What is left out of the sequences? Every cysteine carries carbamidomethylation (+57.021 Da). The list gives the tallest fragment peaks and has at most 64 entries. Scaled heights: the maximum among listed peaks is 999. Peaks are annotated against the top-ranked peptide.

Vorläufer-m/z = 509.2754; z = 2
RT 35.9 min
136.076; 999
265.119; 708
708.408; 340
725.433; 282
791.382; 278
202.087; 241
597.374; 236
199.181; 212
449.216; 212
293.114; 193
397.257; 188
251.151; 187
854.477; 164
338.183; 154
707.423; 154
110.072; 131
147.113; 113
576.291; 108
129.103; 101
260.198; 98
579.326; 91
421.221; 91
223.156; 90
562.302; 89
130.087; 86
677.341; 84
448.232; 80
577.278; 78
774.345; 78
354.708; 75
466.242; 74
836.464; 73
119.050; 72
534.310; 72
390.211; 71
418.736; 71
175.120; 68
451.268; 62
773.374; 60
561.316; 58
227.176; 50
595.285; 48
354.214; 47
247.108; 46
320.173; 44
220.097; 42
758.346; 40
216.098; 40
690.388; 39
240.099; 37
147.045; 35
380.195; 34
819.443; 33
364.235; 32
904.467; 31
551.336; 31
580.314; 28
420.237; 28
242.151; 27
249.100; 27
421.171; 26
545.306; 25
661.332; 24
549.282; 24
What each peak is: 147.11 = y1; 260.20 = y2; 397.26 = y3; 597.37 = y5; 725.43 = y6; 854.48 = y7; 293.11 = b2; 421.17 = b3; 758.35 = b6; 129.10 = y1-18; 130.09 = y1-17; 707.42 = y6-18; 708.41 = y6-17; 354.21 = y6-18^2; 354.71 = y6-17^2; 836.46 = y7-18; 418.74 = y7-18^2; 265.12 = a2; 216.10 = int QS; 223.16 = int LH-28; 251.15 = int LH; 320.17 = int SLH-18; 338.18 = int SLH; 364.24 = int LHI; 451.27 = int SLHI; 466.24 = int QSLH; 110.07 = imm(H); 136.08 = imm(Y)
Suggested sequence: YEQSLHIK
Probability: 99%
Alternatives: nothing close
Modified residues: none
Formula: C46H72N12O14
Monoisotopic mass: 1016.5291 Da
Cleavages seen: 6 of 7
From protein: COP9 signalosome complex subunit 2 (COPS2, P61201)
Protein positions: 218-225
Measured neutral mass: 1016.536 Da
Order taken from the database: S4-L5

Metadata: The material is from Homo sapiens. Fragmentation was carried out by HCD.